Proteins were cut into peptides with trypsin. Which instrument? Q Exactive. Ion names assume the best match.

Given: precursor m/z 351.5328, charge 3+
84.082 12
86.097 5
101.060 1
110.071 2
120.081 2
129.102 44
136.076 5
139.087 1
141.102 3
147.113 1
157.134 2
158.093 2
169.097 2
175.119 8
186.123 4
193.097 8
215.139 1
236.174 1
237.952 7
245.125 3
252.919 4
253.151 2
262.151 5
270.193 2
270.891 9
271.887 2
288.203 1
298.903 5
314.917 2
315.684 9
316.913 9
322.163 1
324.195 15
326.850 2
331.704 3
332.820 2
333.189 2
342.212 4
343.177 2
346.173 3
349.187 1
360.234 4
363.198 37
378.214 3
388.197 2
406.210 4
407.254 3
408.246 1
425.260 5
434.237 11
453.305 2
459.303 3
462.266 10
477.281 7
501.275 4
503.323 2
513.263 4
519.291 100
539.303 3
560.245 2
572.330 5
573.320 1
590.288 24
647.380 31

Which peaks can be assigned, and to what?
175.12 (y1), 262.15 (y2), 363.20 (y3), 462.27 (y4), 519.29 (y5), 647.38 (y6), 324.20 (y6²⁺), 434.24 (y8²⁺), 186.12 (b2), 406.21 (b4), 158.09 (y1-NH3), 245.13 (y2-NH3), 346.17 (y3-NH3), 501.28 (y5-H2O), 315.68 (y6-NH3²⁺), 169.10 (b2-NH3), 388.20 (b4-H2O), 378.21 (a4), 349.19 (internal-KGY), 477.28 (internal-KGYK), 84.08 (imm(K-NH3)), 136.08 (imm(Y))

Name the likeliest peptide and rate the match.
GKGYKGVTSR (near certain, 99%)